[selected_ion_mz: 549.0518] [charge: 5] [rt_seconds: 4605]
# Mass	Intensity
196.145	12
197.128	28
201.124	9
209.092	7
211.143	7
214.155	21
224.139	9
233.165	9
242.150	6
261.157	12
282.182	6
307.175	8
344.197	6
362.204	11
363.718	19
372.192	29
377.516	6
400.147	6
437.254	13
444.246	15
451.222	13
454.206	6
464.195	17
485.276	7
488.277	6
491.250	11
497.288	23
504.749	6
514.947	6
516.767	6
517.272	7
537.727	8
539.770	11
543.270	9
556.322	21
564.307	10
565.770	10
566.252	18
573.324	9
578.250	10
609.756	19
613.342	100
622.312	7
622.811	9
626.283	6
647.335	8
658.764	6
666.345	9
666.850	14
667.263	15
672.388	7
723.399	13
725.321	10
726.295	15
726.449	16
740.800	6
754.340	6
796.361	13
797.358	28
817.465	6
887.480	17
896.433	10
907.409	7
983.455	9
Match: no reliable match

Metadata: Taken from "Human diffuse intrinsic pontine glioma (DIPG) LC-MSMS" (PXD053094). Taxon: Homo sapiens. Conditions of this sample: material: anti-Flag immunoprecipitate from whole-cell lysate; extract: Flag affinity pull-down, SDS-PAGE gel bands. For digestion, trypsin was used. MS instrument: Q Exactive HF | fragmentation: HCD.